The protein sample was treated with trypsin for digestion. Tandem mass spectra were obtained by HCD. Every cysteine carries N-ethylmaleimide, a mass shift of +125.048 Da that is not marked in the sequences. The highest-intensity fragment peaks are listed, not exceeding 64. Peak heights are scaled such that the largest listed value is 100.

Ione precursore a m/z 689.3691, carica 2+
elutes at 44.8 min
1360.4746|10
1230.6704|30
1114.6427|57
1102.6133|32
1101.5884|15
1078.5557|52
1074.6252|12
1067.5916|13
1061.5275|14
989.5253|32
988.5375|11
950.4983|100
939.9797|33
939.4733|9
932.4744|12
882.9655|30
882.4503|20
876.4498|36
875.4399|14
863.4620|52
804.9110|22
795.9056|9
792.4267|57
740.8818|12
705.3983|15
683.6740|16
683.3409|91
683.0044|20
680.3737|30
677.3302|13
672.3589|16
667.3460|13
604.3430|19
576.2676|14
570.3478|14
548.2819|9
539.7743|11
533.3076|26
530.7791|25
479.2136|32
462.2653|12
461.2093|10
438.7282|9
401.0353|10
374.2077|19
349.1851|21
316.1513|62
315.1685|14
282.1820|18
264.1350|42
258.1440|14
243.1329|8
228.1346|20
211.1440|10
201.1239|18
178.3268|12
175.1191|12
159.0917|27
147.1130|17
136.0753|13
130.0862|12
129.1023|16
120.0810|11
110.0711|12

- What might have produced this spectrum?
  LSVQSASTAALSSR (99%)

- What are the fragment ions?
  175.12 -> y1 | 201.12 -> b2 | 282.18 -> b3-H2O | 315.17 -> internal-SVQ | 349.19 -> y3 | 462.27 -> y4 | 530.78 -> y11-H2O(2+) | 533.31 -> y5 | 539.77 -> y11(2+) | 604.34 -> y6 | 680.37 -> precursor-H2O(2+) | 705.40 -> y7 | 792.43 -> y8 | 863.46 -> y9 | 932.47 -> y10-H2O | 950.50 -> y10 | 1061.53 -> y11-NH3 | 1078.56 -> y11

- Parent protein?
  Proteophosphoglycan ppg4 (FGENESH: predicted gene_3.141, A0A0K3C804, Rhodotorula toruloides), residues 656 to 669; the same sequence is also encoded elsewhere (other genes: 2).

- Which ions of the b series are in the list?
  b2.